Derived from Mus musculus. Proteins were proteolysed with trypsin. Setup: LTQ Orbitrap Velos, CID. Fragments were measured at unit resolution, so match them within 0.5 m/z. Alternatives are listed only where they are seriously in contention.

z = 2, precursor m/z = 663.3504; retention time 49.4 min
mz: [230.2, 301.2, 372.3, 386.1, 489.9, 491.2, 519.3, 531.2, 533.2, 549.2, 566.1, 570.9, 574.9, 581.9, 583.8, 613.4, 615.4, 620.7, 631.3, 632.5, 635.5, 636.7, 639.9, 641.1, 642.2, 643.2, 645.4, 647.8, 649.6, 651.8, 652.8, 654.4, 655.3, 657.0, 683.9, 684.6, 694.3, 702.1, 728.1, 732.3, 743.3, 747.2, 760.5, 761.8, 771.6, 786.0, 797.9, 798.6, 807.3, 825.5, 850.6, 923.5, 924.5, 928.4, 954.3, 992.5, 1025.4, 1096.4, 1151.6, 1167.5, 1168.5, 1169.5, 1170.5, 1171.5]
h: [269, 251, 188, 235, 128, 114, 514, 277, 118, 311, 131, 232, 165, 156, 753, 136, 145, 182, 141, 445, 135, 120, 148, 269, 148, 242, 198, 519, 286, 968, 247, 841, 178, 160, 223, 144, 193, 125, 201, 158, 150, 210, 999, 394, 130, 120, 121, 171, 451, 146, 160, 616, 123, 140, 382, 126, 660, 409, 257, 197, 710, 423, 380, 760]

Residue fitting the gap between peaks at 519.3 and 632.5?
The separation is 113.2, consistent with leucine or isoleucine (L/I) at residue mass 113.1.

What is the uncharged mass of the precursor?
Neutral mass: 1324.686 Da; formula: (m/z − 1.00728) × 2.

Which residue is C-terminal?
Residue: arginine (R).

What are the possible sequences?
1. (+229.16)-AAFLQYC(+125.05)R (0.99)

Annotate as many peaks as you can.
[(301.2, "b1"), (372.3, "b2"), (386.1, "y2-NH3"), (519.3, "b3"), (549.2, "y3-NH3"), (566.1, "y3"), (632.5, "b4"), (654.4, "parent-H2O++"), (694.3, "y4"), (760.5, "b5"), (807.3, "y5"), (923.5, "b6"), (924.5, "b6 isotope"), (954.3, "y6"), (1025.4, "y7"), (1151.6, "b7")]